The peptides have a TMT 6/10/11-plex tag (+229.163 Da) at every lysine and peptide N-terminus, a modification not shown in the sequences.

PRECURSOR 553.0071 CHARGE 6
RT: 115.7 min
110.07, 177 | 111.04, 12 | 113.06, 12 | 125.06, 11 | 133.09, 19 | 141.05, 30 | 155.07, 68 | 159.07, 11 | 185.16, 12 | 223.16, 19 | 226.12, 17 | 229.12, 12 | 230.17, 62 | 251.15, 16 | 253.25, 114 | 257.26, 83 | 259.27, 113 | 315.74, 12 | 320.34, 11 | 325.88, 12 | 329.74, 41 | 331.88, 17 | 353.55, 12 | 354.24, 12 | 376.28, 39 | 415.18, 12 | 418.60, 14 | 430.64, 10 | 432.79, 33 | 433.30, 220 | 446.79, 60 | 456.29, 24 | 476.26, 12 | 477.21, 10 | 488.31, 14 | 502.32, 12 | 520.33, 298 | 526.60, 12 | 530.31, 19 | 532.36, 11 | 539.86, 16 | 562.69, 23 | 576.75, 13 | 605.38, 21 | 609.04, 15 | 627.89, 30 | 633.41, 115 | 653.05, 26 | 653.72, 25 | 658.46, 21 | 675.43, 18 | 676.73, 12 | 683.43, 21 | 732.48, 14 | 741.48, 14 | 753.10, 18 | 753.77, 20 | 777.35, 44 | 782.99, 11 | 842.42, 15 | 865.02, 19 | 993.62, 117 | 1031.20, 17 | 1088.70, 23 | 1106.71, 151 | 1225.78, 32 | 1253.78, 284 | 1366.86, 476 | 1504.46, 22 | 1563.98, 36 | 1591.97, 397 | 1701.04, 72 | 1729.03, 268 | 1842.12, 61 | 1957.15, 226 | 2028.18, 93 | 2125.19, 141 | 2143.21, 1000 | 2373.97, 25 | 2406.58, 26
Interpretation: AKPHTIFLPQHIDADLILVVLSGK
Certainty: high, 99%
Next best: none found
Elemental formula: C147[13C]12H261N34[15N]3O38
Monoisotopic mass: 3311.9942 Da
Intensity explained: 82%
Backbone bonds with an ion: 17 of 23
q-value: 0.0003
Measured neutral mass: 3311.999 Da
Order not shown by the fragments: A1-K2, P3-H4, P9-Q10, L16-V19
Identified fragments: H immonium (110.07) | HI-CO internal (223.16) | PQ internal (226.12) | ID internal (229.12) | whole tag (230.17) | HI internal (251.15) | b(2)^2 (329.74) | b(5)^3 (331.88) | y(1) (376.28) | IDAD internal (415.18) | b(7)^3 (418.60) | y(2) (433.30) | b(4)^2 (446.79) | b(8)^3 (456.29) | LPQH internal (476.26) | b(5)-H2O^2 (488.31) | y(3)-H2O (502.32) | y(3) (520.33) | y(4) (633.41) | b(13)^3 (653.05) | b(2) (658.46) | b(14)^3 (676.73) | y(5) (732.48) | b(11)^2 (865.02) | b(5) (993.62) | b(6)-H2O (1088.70) | b(6) (1106.71) | a(7) (1225.78) | b(7) (1253.78) | b(8) (1366.86) | a(10) (1563.98) | b(10) (1591.97) | a(11) (1701.04) | b(11) (1729.03) | b(12) (1842.12) | b(13) (1957.15) | b(14) (2028.18) | b(15)-H2O (2125.19) | b(15) (2143.21)

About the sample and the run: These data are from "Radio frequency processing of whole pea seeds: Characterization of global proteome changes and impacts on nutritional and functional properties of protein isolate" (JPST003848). The sample analysed here came from Lathyrus oleraceus subsp. oleraceus. Digestion protease: trypsin. Mass spectrometer: Q Exactive.